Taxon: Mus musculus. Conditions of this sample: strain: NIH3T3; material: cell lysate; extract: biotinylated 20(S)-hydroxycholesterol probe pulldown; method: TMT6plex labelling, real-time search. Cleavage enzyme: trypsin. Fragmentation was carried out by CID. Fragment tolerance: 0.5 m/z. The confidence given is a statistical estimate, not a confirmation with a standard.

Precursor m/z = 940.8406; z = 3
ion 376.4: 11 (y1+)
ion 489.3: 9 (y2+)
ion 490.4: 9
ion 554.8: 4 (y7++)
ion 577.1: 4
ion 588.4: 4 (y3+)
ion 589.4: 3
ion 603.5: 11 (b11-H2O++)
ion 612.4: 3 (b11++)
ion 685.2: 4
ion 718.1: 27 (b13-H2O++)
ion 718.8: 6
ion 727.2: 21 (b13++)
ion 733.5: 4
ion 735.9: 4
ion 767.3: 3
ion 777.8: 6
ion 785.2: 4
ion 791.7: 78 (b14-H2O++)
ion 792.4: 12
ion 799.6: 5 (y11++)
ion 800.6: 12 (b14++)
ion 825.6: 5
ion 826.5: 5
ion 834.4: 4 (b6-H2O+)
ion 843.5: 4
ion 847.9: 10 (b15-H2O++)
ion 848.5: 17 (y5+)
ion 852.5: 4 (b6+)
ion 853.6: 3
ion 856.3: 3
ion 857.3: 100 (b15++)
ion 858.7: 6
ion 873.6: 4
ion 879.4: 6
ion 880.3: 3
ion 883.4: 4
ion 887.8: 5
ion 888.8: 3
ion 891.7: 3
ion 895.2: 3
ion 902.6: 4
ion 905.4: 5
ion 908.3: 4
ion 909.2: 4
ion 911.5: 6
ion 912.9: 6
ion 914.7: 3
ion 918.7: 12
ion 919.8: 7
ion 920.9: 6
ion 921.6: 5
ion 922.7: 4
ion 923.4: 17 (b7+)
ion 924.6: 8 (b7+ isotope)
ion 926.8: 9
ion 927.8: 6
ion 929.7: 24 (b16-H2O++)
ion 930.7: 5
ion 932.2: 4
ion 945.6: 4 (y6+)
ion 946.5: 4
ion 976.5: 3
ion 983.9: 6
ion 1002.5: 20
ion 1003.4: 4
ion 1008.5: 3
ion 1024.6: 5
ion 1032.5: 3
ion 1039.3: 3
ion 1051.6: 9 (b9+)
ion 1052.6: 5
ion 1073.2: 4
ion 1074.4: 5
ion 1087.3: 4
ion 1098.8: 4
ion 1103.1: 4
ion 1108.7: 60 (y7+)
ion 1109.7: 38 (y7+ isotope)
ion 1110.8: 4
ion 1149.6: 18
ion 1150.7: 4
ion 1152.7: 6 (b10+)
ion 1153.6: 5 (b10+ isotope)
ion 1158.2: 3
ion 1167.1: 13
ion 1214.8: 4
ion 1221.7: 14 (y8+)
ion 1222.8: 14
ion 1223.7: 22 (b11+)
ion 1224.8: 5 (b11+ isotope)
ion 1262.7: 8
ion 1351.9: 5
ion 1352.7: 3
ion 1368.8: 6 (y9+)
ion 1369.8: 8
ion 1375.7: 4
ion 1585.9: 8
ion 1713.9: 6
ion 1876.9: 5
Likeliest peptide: (+229.16)-FISGSMAGATAQTFIYPMEVLK(+229.16)
Confidence: 0.99
Modified residues: a TMT 6/10/11-plex tag on the N-terminus and a TMT 6/10/11-plex tag on K22
Matched intensity: 58%
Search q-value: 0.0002
Protein's organism: Mus musculus
Neutral mass: 2819.500 Da